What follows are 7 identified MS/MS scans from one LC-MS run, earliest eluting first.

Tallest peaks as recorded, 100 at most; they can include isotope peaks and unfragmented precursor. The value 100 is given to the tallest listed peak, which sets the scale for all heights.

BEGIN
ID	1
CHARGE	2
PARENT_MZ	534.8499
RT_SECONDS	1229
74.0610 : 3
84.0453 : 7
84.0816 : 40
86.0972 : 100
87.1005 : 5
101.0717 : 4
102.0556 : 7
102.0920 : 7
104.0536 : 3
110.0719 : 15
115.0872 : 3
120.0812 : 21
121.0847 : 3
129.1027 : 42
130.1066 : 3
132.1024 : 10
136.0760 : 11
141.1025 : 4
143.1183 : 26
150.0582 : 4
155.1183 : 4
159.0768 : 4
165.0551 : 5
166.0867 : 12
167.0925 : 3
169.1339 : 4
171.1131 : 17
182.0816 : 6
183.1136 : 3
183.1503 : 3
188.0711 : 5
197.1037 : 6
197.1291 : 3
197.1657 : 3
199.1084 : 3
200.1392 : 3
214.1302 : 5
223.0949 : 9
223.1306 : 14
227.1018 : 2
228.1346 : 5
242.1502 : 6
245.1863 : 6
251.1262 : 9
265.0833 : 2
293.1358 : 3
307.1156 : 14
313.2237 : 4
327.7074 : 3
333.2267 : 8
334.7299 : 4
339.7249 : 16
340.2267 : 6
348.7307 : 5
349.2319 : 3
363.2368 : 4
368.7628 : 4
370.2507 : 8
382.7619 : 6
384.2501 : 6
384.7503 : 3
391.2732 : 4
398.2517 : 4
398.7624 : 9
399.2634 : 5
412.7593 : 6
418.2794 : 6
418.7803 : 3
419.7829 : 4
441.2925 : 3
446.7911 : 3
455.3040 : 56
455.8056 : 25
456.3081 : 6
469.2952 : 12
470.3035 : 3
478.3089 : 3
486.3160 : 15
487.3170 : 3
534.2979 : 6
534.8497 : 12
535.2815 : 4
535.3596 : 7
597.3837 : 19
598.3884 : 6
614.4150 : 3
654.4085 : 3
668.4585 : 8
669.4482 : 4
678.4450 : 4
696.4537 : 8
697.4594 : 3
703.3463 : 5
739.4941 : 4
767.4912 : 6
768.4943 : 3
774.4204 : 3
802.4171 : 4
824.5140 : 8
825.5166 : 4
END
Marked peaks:
y1 +L: 132.1024
y2 +I: 245.1863
b2 +GR: 214.1302
b4 +LA: 398.2517
b5 +A: 469.2952
b6 +K: 597.3837
b7 +V: 696.4537
b7^2+: 348.7307
b8 +A: 767.4912
b8^2+: 384.2501
b9 +G: 824.5140
b9^2+: 412.7593
y8-17^2+: 363.2368
b2-17: 197.1037
b7-18: 678.4450
b7-18^2+: 339.7249
a5: 441.2925
a7: 668.4585
a8: 739.4941
precursor^2+: 534.8497
int. VAG: 228.1346
int. AGI: 242.1502
imm(K-17): 84.0816
imm(L/I): 86.0972
imm(L/I) M+1: 87.1005
b7-18^2+ M+1: 340.2267
b7^2+ M+1: 349.2319
b8^2+ M+1: 384.7503
b6 M+1: 598.3884
b7 M+1: 697.4594
b8 M+1: 768.4943
b9 M+1: 825.5166
Candidates, best first:
1. GRLAAKVAGIL | almost certain, 99%
Modified residues: none | Error: +3.5 ppm | Matched intensity: 39% | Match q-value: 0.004 | Protein: Large ribosomal subunit protein uL13 (rplM, A0A0K2GC42) | Precursor neutral mass: 1067.685 Da

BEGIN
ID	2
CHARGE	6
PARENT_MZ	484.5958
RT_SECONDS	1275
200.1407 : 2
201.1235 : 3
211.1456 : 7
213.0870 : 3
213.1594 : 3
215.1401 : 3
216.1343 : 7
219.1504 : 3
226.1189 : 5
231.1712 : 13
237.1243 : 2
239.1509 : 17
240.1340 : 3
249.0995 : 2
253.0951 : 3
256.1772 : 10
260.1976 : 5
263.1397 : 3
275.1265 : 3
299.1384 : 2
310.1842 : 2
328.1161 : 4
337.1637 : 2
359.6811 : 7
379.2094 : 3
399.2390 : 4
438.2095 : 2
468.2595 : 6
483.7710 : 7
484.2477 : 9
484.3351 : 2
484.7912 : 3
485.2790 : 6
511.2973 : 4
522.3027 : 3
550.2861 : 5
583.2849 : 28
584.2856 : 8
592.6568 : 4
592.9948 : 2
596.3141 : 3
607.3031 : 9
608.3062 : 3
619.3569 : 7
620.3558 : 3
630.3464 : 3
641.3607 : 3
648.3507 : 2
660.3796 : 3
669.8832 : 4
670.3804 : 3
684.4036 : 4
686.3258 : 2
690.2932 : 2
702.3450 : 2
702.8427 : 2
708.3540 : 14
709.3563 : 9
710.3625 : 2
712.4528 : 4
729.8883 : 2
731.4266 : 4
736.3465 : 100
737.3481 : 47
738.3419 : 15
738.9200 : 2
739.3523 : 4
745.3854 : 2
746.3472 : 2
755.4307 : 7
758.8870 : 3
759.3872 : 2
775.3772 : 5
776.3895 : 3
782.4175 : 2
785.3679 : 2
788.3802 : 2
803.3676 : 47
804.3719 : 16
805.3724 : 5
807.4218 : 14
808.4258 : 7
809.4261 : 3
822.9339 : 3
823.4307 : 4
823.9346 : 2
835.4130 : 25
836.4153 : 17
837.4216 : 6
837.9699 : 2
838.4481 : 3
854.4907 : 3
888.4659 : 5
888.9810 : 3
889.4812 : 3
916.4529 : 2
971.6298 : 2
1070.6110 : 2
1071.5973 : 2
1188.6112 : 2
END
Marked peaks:
y2 +KL: 260.1976
y8: 971.6298
y11^2+ +HDD: 669.8832
y15^3+: 592.6568
y16^3+ +I: 630.3464
b2 +VR: 256.1772
b4 +PD: 468.2595
b5 +D: 583.2849
b6 +Y: 746.3472
b7 +G: 803.3676
b8 +I: 916.4529
y12-17^2+: 729.8883
b2-17: 239.1509
b4-17^2+: 226.1189
b7-18: 785.3679
a7: 775.3772
int. PDD: 328.1161
int. AQH: 337.1637
int. TAQH: 438.2095
int. PITAQH: 648.3507
b5 M+1: 584.2856
y15^3+ M+1: 592.9948
y11^2+ M+1: 670.3804
b7 M+1: 804.3719
b7 M+2: 805.3724
Candidates, best first:
1. VRPDDYGIPITAQHHDDKTVRNIKL isolated at M+1 | highly likely, 90%
2. VRPDDYGIPITAQ[Deamidated]HHDDKTVRNIKL | less likely, 5%
Deamidation and a 13C precursor both add about 1 Da.
Modified residues: none | Matched intensity: 28% | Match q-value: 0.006 | Protein: Putative Nitrite oxidoreductase, alpha subunit (NITMOv2_4538, A0A0K2GJY5) | Precursor neutral mass: 2901.531 Da (M+1 peak)

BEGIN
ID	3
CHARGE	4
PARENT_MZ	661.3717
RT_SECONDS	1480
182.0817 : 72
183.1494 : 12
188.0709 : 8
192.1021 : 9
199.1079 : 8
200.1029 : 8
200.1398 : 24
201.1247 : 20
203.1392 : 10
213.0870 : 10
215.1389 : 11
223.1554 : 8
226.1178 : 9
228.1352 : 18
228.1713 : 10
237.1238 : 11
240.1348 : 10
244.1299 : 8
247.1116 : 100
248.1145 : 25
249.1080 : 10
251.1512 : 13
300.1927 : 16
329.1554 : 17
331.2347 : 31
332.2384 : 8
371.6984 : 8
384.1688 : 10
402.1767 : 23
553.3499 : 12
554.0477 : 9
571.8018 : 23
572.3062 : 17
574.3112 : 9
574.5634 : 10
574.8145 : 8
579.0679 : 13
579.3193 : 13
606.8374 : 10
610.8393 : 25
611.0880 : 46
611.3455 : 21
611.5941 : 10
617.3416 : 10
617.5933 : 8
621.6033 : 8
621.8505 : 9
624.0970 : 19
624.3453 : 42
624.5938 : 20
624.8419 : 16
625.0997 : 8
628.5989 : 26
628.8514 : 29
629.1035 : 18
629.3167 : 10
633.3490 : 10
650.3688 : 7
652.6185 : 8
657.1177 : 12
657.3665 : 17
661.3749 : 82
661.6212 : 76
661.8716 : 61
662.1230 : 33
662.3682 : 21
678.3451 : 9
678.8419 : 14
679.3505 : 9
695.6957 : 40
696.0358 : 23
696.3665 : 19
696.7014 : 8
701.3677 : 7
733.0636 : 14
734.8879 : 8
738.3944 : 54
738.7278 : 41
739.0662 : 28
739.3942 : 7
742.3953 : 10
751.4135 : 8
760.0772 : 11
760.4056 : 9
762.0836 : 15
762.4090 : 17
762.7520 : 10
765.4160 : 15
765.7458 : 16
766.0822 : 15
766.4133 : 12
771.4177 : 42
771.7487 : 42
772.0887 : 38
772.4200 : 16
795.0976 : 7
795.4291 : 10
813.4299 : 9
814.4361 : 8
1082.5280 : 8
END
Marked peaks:
y2 +AL: 203.1392
y3 +K: 331.2347
b3 +GRD: 329.1554
b6 +KER: 742.3953
b6^2+: 371.6984
b10^2+: 571.8018
b18^3+: 695.6957
b19^3+ +K: 738.3944
b20^3+ +V: 771.4177
precursor-17^4+: 657.1177
precursor^4+: 661.3749
y3 M+1: 332.2384
b10^2+ M+1: 572.3062
precursor-17^4+ M+1: 657.3665
precursor^4+ M+1: 661.6212
precursor^4+ M+2: 661.8716
precursor^4+ M+3: 662.1230
b18^3+ M+1: 696.0358
b18^3+ M+2: 696.3665
b18^3+ M+3: 696.7014
b19^3+ M+1: 738.7278
b19^3+ M+2: 739.0662
b19^3+ M+3: 739.3942
b20^3+ M+1: 771.7487
b20^3+ M+2: 772.0887
b20^3+ M+3: 772.4200
Candidates, best first:
1. GRDKERGTIEARTKELEDKVKAL | highly likely, 90%
Modified residues: none | Error: +2.5 ppm | Matched intensity: 40% | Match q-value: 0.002 | Protein: Uncharacterized protein (NITMOv2_0954, A0A0K2G8V4) | Precursor neutral mass: 2641.458 Da

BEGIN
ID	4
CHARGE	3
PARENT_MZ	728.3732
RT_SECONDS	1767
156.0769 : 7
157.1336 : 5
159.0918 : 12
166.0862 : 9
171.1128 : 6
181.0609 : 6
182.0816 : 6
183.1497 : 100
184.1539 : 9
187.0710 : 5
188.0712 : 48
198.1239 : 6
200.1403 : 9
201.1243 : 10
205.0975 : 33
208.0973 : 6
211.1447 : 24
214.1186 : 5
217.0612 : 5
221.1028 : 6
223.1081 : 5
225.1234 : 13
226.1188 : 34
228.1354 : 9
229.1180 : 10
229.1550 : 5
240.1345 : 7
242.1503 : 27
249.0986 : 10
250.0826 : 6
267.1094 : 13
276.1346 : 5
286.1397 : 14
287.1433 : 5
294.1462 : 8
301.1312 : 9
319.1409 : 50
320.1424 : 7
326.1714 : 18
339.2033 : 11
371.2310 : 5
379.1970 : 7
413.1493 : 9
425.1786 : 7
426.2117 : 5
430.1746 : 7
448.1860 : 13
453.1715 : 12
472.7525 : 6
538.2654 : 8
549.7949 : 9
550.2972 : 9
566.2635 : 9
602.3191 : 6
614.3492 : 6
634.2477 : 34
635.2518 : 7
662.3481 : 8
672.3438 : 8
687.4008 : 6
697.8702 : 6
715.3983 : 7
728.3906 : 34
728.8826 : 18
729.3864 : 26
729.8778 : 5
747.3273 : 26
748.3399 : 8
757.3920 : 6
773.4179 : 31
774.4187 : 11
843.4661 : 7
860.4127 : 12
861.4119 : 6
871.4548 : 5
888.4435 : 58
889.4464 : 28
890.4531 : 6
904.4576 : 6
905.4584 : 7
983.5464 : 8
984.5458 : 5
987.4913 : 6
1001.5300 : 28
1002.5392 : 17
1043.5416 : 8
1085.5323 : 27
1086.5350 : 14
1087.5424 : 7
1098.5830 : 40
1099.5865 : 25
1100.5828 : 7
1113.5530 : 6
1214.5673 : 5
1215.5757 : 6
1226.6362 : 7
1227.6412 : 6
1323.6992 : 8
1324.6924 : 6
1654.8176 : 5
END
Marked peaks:
y1 +Y: 182.0816
y2 +H: 319.1409
y3 +E: 448.1860
y5 +GE: 634.2477
y6 +I: 747.3273
y7 +I: 860.4127
y9 +PQ: 1085.5323
y18^2+: 1043.5416
b2 +PL: 211.1447
b3 +D: 326.1714
b7: 757.3920
b7^2+: 379.1970
b9 +IL: 983.5464
b10 +D: 1098.5830
b10^2+: 549.7949
b12 +PQ: 1323.6992
b12^2+: 662.3481
b18^2+: 1001.5300
y2-18: 301.1312
y3-18: 430.1746
a2: 183.1497
a7: 729.3864
int. PQI: 339.2033
int. GEEH: 453.1715
a2 M+1: 184.1539
y2 M+1: 320.1424
b10^2+ M+1: 550.2972
y5 M+1: 635.2518
y7 M+1: 861.4119
b9 M+1: 984.5458
y9 M+1: 1086.5350
y9 M+2: 1087.5424
b10 M+1: 1099.5865
b10 M+2: 1100.5828
b12 M+1: 1324.6924
Candidates, best first:
1. PLDSTSRILDPQIIGEEHY | almost certain, 99%
Modified residues: none | Error: +3.3 ppm | Matched intensity: 45% | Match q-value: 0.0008 | Protein: ATP synthase subunit beta (atpD, A0A0K2G7Z8) | Precursor neutral mass: 2182.098 Da

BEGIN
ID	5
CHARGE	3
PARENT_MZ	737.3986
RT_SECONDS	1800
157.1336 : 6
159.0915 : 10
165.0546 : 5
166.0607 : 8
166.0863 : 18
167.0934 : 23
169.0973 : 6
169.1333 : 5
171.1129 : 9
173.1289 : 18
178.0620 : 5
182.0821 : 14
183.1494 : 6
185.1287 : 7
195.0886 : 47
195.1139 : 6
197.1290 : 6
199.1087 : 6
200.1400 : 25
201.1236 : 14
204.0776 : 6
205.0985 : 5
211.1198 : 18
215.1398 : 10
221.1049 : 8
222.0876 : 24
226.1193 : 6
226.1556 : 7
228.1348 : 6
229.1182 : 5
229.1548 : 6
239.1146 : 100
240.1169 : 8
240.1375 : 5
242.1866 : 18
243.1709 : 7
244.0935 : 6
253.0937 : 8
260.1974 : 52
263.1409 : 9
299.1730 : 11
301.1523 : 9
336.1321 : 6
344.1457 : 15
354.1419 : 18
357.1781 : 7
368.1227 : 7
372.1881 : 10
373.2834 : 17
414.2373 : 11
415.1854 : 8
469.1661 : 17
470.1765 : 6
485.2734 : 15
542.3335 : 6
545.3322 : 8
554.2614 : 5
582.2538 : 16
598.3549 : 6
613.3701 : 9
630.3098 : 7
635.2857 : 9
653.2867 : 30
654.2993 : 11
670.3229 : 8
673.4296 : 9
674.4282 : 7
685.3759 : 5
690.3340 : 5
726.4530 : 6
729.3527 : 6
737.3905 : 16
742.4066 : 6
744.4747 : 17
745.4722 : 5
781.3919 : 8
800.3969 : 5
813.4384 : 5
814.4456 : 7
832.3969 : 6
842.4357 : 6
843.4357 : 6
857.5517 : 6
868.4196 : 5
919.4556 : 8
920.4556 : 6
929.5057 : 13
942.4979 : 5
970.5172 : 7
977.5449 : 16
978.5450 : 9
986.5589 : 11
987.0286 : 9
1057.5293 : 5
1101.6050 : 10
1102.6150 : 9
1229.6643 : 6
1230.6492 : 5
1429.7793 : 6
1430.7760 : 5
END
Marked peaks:
y2 +KL: 260.1974
y3 +I: 373.2834
y5 +GD: 545.3322
y6 +K: 673.4296
y7 +A: 744.4747
y8 +I: 857.5517
y10 +DE: 1101.6050
y11 +Q: 1229.6643
y13 +SL: 1429.7793
b2 +TH: 239.1146
b3 +D: 354.1419
b4 +D: 469.1661
b5 +L: 582.2538
b6 +A: 653.2867
b7 +K: 781.3919
b8 +S: 868.4196
b17^2+: 919.4556
y2-18: 242.1866
y2-17: 243.1709
y7-18: 726.4530
y18-18^2+: 977.5449
b2-18: 221.1049
b3-18: 336.1321
b6-18: 635.2857
a2: 211.1198
a5: 554.2614
int. KGD: 301.1523
int. DDL: 344.1457
int. LQD: 357.1781
int. HDD: 368.1227
int. AKGD: 372.1881
int. KGDI: 414.2373
int. DDLA: 415.1854
b2 M+1: 240.1169
y6 M+1: 674.4282
y7 M+1: 745.4722
y10 M+1: 1102.6150
y13 M+1: 1430.7760
Candidates, best first:
1. THDDLAKSLQDEIAKGDIKL | almost certain, 99%
Modified residues: none | Error: +6.8 ppm | Matched intensity: 48% | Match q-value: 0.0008 | Protein: OmpA-like domain-containing protein (NITMOv2_2507, A0A0K2GD97) | Precursor neutral mass: 2209.174 Da

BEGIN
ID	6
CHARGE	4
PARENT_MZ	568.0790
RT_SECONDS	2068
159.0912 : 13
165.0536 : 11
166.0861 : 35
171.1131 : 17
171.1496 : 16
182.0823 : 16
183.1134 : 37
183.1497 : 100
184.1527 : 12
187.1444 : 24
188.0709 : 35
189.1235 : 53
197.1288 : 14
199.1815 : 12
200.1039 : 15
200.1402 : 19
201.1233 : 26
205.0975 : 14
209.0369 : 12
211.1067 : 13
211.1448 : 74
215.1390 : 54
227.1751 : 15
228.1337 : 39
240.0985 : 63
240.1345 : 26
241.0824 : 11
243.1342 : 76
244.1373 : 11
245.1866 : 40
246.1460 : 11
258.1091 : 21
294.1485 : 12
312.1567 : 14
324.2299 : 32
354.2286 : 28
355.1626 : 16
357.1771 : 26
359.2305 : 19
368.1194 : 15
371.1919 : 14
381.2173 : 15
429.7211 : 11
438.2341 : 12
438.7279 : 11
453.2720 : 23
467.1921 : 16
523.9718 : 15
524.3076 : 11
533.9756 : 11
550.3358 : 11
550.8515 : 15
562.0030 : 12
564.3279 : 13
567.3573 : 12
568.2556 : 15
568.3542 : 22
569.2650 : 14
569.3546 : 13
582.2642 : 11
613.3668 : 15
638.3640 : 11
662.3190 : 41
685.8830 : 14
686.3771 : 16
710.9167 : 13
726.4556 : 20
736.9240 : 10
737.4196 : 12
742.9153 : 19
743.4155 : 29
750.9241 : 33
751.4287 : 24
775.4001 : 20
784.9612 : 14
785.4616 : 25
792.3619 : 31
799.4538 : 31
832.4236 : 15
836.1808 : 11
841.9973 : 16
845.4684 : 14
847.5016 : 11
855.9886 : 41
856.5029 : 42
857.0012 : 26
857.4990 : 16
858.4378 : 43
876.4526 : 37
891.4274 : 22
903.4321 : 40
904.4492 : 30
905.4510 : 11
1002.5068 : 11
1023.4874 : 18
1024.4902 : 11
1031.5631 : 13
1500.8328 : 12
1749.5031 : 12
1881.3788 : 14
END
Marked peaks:
y2 +VA: 189.1235
y17^3+: 638.3640
b2 +IN: 228.1337
b3 +E: 357.1771
b5 +KK: 613.3668
b6 +I: 726.4556
b9 +SSM: 1031.5631
b13: 1500.8328
b13^2+: 750.9241
b14^2+ +P: 799.4538
b15^2+ +I: 855.9886
y2-18: 171.1131
b2-17: 211.1067
b12-17^2+: 685.8830
a2: 200.1402
b13^2+ M+1: 751.4287
Candidates, best first:
1. INEKKISSMKDLLPILEQVA | highly likely, 90%
Modified residues: none | Error: +4.7 ppm | Matched intensity: 17% | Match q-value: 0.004 | Protein: Chaperonin GroEL (groEL, A0A0K2G9S5) | Precursor neutral mass: 2268.287 Da

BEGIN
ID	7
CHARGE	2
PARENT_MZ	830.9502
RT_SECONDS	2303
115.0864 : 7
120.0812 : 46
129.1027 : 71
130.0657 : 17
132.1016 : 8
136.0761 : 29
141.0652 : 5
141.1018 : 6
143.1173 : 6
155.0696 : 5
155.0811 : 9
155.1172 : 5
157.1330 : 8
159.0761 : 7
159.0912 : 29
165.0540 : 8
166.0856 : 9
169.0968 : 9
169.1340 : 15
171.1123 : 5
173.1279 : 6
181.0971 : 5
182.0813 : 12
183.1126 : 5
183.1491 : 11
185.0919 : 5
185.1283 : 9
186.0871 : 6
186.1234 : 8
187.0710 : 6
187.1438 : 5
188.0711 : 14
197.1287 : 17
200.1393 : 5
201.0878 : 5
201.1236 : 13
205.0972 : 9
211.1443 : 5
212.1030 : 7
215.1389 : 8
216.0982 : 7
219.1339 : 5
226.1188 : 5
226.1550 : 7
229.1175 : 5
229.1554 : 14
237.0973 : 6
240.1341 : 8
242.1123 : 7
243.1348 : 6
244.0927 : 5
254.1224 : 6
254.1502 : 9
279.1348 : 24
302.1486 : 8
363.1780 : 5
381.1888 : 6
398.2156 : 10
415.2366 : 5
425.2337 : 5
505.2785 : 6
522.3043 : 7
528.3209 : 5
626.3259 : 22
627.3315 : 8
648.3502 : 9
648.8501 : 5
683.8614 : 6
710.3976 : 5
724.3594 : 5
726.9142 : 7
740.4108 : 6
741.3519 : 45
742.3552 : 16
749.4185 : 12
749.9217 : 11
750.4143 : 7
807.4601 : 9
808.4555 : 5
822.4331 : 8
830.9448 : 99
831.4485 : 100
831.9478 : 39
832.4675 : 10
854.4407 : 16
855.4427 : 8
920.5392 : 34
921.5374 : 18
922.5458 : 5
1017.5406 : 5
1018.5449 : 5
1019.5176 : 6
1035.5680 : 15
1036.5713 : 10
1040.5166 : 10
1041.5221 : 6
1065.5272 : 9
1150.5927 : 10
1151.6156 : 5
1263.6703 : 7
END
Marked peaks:
y1 +Y: 182.0813
y4 +RAL: 522.3043
y6 +WV: 807.4601
y7 +I: 920.5392
y8 +D: 1035.5680
y9 +D: 1150.5927
y10 +I: 1263.6703
y11^2+ +R: 710.3976
b2 +[Formyl]-VN: 242.1123
b3 +R: 398.2156
b5 +ID: 626.3259
b6 +D: 741.3519
b7 +I: 854.4407
b8 +W: 1040.5166
b10^2+ +VR: 648.3502
b11^2+ +A: 683.8614
b12^2+ +L: 740.4108
y4-17: 505.2785
y8-18: 1017.5406
b3-17: 381.1888
precursor-17^2+: 822.4331
precursor^2+: 830.9448
imm(Y): 136.0761
imm(W): 159.0912
b5 M+1: 627.3315
b10^2+ M+1: 648.8501
b6 M+1: 742.3552
precursor^2+ M+1: 831.4485
precursor^2+ M+2: 831.9478
b7 M+1: 855.4427
y7 M+1: 921.5374
y7 M+2: 922.5458
y8-18 M+1: 1018.5449
y8 M+1: 1036.5713
b8 M+1: 1041.5221
Candidates, best first:
1. [Formyl]-VNRIDDIWVRALY | highly likely, 85%
2. anything else | less likely, 15%
Modified residues: formylation on the N-terminus | Error: +7.6 ppm | Matched intensity: 51% | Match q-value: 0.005 | Protein: Putative Nitrite oxidoreductase, cytochrome c containing membrane subunit (NITMOv2_3640, A0A0K2GHE3) | Precursor neutral mass: 1659.886 Da

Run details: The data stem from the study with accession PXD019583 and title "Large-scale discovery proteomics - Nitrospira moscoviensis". In terms of species, the sample is from Nitrospira moscoviensis. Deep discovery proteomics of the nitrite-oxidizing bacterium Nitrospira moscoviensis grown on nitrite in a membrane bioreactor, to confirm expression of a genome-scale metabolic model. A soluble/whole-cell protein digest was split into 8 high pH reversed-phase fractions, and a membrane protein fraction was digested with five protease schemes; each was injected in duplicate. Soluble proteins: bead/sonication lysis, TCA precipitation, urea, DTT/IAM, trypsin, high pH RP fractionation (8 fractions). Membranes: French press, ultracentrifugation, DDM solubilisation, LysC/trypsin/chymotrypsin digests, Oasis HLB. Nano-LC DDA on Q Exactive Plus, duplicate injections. Sample details: strain: M-1; genome: NZ_CP011801.1; material: cells; medium: NOB mineral salts medium with nitrite; setting: membrane bioreactor, steady state; extract: membrane protein fraction (DDM solubilised). The digestion used chymotrypsin.